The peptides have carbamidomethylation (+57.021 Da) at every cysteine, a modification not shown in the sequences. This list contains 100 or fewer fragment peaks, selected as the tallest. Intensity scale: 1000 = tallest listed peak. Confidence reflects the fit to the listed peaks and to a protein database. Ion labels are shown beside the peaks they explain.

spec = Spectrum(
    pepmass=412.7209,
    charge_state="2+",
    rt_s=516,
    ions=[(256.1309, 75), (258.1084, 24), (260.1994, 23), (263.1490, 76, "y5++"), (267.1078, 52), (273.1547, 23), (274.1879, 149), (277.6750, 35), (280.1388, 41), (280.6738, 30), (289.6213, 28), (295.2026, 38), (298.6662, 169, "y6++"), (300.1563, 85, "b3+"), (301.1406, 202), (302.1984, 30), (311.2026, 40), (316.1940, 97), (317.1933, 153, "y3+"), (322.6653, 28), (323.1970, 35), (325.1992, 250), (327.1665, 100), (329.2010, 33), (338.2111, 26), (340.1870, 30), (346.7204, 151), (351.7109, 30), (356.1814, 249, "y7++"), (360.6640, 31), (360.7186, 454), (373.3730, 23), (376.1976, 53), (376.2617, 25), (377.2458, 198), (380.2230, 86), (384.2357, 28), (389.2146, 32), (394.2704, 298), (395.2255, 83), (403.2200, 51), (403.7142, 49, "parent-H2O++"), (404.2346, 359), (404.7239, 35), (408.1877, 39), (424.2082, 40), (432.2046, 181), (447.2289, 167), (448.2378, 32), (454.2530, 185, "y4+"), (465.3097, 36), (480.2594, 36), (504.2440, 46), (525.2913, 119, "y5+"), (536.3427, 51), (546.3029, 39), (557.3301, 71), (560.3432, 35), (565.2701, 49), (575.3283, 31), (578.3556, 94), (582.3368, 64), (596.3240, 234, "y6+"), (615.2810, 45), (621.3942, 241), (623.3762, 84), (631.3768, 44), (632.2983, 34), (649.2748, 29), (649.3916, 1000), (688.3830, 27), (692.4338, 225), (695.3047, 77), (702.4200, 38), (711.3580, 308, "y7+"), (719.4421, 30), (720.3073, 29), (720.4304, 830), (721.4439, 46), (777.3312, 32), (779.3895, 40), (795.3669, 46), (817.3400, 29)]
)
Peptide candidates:
1. LDAAHAAR - secure
Mods: none
Formula: C34H57N13O11
Precursor mass error: -3.4 ppm
Intensity explained: 18%
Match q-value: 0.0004
Measured neutral mass: 823.427 Da
Order taken from the database: A6-R8

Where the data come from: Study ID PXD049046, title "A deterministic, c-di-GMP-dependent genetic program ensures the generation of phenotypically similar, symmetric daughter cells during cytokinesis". The sample derives from Myxococcus xanthus. Recorded for this sample: material: cells; treatment: biotin 100 µM and cephalexin 35 µg/ml; time: 4 h; medium: 1% CTT liquid medium; extract: streptavidin enrichment of biotinylated proteins, on-bead tryptic digest. Proteins were digested with trypsin. Tandem mass spectra were obtained on Orbitrap Exploris 480 by means of HCD fragmentation.